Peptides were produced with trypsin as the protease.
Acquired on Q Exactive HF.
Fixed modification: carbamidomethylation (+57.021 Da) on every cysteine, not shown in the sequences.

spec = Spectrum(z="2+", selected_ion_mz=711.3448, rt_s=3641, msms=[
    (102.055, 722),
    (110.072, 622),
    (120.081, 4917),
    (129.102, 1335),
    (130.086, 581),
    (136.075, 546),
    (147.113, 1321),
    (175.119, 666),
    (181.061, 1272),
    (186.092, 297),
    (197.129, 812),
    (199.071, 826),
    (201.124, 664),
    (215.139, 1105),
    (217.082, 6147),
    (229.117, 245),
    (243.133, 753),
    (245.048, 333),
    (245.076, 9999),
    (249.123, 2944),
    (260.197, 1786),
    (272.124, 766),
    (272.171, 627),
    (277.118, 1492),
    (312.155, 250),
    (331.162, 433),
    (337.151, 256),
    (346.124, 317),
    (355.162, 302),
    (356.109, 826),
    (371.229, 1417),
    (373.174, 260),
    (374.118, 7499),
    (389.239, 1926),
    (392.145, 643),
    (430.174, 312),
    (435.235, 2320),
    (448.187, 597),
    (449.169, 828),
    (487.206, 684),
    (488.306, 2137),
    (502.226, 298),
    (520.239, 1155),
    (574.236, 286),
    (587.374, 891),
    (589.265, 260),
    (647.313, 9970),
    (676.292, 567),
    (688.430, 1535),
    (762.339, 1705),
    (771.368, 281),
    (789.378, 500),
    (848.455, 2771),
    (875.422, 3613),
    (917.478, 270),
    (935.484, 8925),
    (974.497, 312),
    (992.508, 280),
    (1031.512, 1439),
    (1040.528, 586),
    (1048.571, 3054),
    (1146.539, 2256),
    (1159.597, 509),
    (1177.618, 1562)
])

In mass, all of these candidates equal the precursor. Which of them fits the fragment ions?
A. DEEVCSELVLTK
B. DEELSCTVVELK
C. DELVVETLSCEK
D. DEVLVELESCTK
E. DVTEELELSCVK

B, which is DEELSCTVVELK. The matched b and y ions number 5 for A, 14 for B, 4 for C, 3 for D and 3 for E.

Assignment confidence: 0.99
Peak annotations: 245.076 = b2, 935.484 = y8, 374.118 = b3, 217.082 = a2, 1048.571 = y9, 848.455 = y7, 488.306 = y4, 389.239 = y3, 260.197 = y2, 1177.618 = y10, 688.430 = y6, 371.229 = y3-18, 129.102 = y1-18, 147.113 = y1, 215.139 = internal EL-28, 587.374 = y5, 356.109 = b3-18, 243.133 = internal EL, 102.055 = immonium E, 487.206 = b4, 201.124 = internal LS, 448.187 = internal SCTV, 130.086 = y1-17, 1159.597 = y10-18, 346.124 = a3, 574.236 = b5, 917.478 = y8-18, 229.117 = internal VE
Likely also present: FEDGVLDPDYPR (2+, m/z 711.83): 175.119 = y1, 272.171 = y2, 277.118 = b2, 392.145 = b3, 435.235 = y3, 449.169 = b4, 647.313 = y5, 762.339 = y6, 875.422 = y7, 974.497 = y8, 1031.512 = y9, 1146.539 = y10